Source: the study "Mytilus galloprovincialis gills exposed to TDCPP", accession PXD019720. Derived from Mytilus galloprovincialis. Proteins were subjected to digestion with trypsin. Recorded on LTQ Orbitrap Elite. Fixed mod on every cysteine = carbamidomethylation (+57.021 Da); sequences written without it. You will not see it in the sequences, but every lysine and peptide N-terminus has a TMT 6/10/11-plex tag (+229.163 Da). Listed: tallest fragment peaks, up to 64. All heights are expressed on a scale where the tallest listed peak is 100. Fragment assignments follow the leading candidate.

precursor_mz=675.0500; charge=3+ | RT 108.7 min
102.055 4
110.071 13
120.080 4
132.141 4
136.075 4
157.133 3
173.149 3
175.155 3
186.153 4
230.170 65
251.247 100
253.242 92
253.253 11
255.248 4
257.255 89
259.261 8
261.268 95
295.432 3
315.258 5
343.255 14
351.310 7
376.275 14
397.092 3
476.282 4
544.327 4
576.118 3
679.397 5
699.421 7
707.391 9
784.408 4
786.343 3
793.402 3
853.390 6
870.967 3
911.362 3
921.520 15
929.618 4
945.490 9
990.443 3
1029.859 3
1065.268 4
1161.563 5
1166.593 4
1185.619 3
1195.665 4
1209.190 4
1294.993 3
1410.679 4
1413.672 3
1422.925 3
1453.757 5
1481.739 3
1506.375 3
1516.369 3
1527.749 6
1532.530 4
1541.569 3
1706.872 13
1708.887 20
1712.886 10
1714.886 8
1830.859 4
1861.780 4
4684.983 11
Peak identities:
m/z 102.055: immonium E
m/z 230.170: intact tag
m/z 315.258: a1
m/z 343.255: b1
m/z 376.275: y1
m/z 699.421: b4
m/z 784.408: y9^2
m/z 945.490: b6
m/z 1161.563: b8
m/z 1453.757: y8
Putative peptide: LLNEMDSEKEK
Posterior probability: 90%
Modified residues: only the fixed ones | Explained intensity: 17% | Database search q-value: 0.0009 | Neutral mass: 2022.128 Da | Order not fixed by the main ion series: M5-D6, S7-E8, K9-E10